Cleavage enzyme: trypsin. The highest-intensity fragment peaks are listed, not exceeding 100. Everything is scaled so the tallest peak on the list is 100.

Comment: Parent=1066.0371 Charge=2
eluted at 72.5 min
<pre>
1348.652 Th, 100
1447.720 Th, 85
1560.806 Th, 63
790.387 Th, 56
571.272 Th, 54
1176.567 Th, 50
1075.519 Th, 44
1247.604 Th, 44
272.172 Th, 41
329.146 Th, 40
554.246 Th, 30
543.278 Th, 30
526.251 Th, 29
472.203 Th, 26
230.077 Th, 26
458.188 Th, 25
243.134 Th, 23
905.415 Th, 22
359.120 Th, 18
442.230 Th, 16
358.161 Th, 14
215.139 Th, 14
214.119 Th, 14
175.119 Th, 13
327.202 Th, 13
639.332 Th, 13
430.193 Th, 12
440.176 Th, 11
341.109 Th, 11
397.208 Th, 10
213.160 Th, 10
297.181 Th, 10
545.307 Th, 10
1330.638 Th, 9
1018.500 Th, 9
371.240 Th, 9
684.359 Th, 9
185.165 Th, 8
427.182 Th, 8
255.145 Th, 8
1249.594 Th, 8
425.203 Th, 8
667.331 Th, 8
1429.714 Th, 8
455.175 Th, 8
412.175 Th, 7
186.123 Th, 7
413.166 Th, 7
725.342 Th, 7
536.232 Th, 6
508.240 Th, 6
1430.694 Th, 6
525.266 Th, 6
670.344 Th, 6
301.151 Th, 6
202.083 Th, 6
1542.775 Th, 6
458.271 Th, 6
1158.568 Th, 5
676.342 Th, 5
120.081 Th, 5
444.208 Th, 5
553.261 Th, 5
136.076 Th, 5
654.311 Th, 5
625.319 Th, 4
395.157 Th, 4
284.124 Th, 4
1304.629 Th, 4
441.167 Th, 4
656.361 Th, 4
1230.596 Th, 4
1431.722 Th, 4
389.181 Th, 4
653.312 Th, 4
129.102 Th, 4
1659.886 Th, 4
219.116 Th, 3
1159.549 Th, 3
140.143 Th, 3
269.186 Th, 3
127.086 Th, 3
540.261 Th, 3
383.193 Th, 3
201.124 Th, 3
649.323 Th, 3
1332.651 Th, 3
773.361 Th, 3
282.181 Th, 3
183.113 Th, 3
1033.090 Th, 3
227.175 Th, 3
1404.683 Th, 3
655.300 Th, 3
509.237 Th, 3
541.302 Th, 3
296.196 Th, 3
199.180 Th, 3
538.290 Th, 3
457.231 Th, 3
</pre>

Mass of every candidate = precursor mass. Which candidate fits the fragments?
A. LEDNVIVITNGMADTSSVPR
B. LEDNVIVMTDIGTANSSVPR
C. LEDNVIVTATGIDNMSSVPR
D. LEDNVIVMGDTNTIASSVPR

C. Matched fragment ions of the b and y series: 14 for A, 14 for B, 21 for C and 14 for D.

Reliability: 0.99
Peak identities: 175.119 [y1], 183.113 [int VT-H2O], 185.165 [int VI-CO], 186.123 [int NV-CO], 201.124 [int VT], 202.083 [int DN-CO], 213.160 [int VI], 214.119 [int NV], 215.139 [a2], 230.077 [int DN], 243.134 [b2], 255.145 [y2-NH3], 272.172 [y2], 327.202 [int NVI], 329.146 [int DNV], 341.109 [int EDN-H2O], 358.161 [b3], 359.120 [int EDN], 371.240 [y3], 442.230 [int DNVI], 444.208 [a4], 455.175 [b4-NH3], 458.188 [int EDNV], 458.271 [y4], 472.203 [b4], 543.278 [a5], 545.307 [y5], 553.261 [b5-H2O], 554.246 [b5-NH3], 571.272 [b5], 656.361 [a6], 667.331 [b6-NH3], 676.342 [y6], 684.359 [b6], 773.361 [y7-NH3], 790.387 [y7], 905.415 [y8], 1018.500 [y9], 1075.519 [y10], 1159.549 [y11-NH3], 1176.567 [y11], 1247.604 [y12], 1330.638 [y13-H2O], 1348.652 [y13], 1429.714 [y14-H2O], 1430.694 [y14-NH3], 1447.720 [y14], 1560.806 [y15], 1659.886 [y16]